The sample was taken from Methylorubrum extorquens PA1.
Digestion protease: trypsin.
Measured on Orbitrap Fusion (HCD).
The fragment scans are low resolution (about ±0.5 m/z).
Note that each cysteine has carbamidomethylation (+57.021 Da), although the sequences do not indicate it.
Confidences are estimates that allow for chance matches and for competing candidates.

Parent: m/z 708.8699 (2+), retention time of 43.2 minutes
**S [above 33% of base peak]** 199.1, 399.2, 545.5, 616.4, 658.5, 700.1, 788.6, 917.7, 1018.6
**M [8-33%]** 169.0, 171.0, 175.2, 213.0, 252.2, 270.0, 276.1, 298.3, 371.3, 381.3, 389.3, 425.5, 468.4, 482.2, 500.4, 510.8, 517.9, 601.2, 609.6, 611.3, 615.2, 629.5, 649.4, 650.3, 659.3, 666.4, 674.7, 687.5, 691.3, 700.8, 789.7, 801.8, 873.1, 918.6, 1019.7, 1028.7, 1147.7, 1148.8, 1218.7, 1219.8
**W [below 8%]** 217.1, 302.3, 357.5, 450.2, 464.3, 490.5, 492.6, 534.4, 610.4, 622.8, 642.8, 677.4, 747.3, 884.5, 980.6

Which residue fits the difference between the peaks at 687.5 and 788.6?
That is a gap of 101.1, so it matches threonine (T) (residue mass 101.0).

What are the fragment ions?
- 175.2: y(1)+ +R
- 276.1: y(2)+ +T
- 389.3: y(3)+ +L
- 545.5: y(5)+ +GV
- 616.4: y(6)+ +A
- 687.5: y(7)+ +A
- 788.6: y(8)+ +T
- 917.7: y(9)+ +E
- 1018.6: y(10)+ +T
- 1147.7: y(11)+ +E
- 1218.7: y(12)+ +A
- 658.5: y(13)++ +P
- 199.1: b(2)+ +TP
- 270.0: b(3)+ +A
- 399.2: b(4)+ +E
- 500.4: b(5)+ +T
- 629.5: b(6)+ +E
- 1028.7: b(11)+
- 252.2: b(3)-H2O+
- 381.3: b(4)-H2O+
- 482.2: b(5)-H2O+
- 611.3: b(6)-H2O+
- 171.0: a(2)+
- 371.3: a(4)+ or y(3)-H2O+
- 700.1: prec-H2O++
- 700.8: prec-NH3++
- 789.7: y(8)+ iso1
- 918.6: y(9)+ iso1
- 1019.7: y(10)+ iso1
- 1148.8: y(11)+ iso1
- 1219.8: y(12)+ iso1

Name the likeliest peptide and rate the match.
TPAETETAAGVLTR (firm, 99%)

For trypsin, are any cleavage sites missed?
No.